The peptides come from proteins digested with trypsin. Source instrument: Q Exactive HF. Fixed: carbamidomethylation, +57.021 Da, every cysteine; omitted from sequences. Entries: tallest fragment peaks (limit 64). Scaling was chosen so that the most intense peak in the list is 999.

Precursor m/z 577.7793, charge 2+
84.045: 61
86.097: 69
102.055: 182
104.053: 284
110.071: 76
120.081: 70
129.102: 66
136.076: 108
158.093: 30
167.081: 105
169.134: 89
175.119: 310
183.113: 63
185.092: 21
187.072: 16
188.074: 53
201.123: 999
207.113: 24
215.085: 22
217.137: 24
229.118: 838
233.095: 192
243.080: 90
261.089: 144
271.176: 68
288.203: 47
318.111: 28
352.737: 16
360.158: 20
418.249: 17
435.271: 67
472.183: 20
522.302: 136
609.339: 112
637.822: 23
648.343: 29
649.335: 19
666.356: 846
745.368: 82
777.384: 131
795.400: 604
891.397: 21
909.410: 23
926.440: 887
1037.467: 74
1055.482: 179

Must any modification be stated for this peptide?
No modifications to list.

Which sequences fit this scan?
VEMEGSSFIR
Assignment confidence: confident
Also possible: nothing close

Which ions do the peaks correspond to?
175.12 = y1 +R, 288.20 = y2 +I, 435.27 = y3 +F, 522.30 = y4 +S, 609.34 = y5 +S, 666.36 = y6 +G, 795.40 = y7 +E, 926.44 = y8 +M, 1055.48 = y9 +E, 229.12 = b2 +VE, 360.16 = b3 +M, 158.09 = y1-NH3, 271.18 = y2-NH3, 418.25 = y3-NH3, 648.34 = y6-H2O, 649.34 = y6-NH3, 777.38 = y7-H2O, 909.41 = y8-NH3, 1037.47 = y9-H2O, 201.12 = a2, 187.07 = int. EG, 233.10 = int. EM-CO, 243.08 = int. EM-H2O, 261.09 = int. EM, 318.11 = int. MEG, 84.05 = imm E-H2O, 86.10 = imm L/I, 102.06 = imm E, 104.05 = imm M, 120.08 = imm F